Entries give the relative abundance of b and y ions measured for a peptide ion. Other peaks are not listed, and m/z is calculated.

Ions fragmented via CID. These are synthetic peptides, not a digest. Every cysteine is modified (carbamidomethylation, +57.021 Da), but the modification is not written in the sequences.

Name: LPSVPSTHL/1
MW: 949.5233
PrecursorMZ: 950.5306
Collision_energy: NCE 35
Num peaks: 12
269.16 1 y2
370.21 3 y3
397.24 1 b4
457.24 2 y4
494.30 1 b5
554.29 100 y5
581.33 2 b6
653.36 19 y6
682.38 5 b7
740.39 33 y7
819.44 26 b8
837.45 15 y8

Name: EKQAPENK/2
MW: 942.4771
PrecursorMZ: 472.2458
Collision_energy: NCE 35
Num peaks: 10
244.13 7 y4^2
258.14 7 b2
261.16 43 y2
386.20 21 b3
407.72 21 y7^2
457.24 29 b4
487.25 100 y4
558.29 71 y5
683.34 14 b6
686.35 64 y6

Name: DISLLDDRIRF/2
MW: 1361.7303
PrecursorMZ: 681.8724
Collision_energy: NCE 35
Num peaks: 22
229.12 2 b2
316.15 4 b3
322.19 1 y2
353.70 26 y5^2
411.22 12 y6^2
429.23 7 b4
435.27 6 y3
467.76 9 y7^2
521.28 2 b9^2
524.30 8 y8^2
542.32 16 b5
567.82 12 y9^2
591.37 27 y4
599.33 26 b10^2
624.36 100 y10^2
657.35 6 b6
706.40 9 y5
772.37 5 b7
821.43 2 y6
928.47 5 b8
934.51 2 y7
1041.56 4 b9